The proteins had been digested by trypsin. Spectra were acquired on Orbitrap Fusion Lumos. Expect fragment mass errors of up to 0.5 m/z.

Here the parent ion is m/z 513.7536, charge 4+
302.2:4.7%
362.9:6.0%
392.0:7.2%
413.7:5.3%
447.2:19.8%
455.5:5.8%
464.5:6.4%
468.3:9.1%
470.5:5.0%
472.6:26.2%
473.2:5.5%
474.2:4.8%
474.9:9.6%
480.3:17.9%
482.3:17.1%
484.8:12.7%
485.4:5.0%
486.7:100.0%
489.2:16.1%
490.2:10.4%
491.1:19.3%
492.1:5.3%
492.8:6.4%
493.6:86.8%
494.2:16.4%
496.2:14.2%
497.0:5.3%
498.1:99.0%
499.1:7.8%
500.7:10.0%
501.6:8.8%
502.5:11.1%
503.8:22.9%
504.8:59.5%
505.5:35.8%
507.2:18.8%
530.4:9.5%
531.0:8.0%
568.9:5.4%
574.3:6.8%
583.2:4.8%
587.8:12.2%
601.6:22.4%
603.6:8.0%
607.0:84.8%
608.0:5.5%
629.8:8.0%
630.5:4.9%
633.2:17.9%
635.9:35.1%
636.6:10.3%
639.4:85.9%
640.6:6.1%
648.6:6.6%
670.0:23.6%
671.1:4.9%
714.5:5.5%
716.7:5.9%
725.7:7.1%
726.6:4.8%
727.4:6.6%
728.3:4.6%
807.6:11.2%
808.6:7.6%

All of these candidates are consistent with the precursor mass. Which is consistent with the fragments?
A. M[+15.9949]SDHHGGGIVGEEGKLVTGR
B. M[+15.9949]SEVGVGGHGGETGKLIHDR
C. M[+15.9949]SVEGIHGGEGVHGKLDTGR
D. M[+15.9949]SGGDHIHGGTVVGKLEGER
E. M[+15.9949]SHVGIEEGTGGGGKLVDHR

Option: D; peptide: M[+15.9949]SGGDHIHGGTVVGKLEGER. Match counts for b and y ions: 8 for A, 10 for B, 12 for C, 20 for D and 4 for E.

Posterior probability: 0.98
Fragment ions:
* 601.6 = y(12)(2+)
* 670.0 = y(13)(2+) +H
* 587.8 = y(17)(3+)
* 607.0 = y(18)(3+) +G
* 635.9 = y(19)(3+) +S
* 633.2 = b(13)(2+)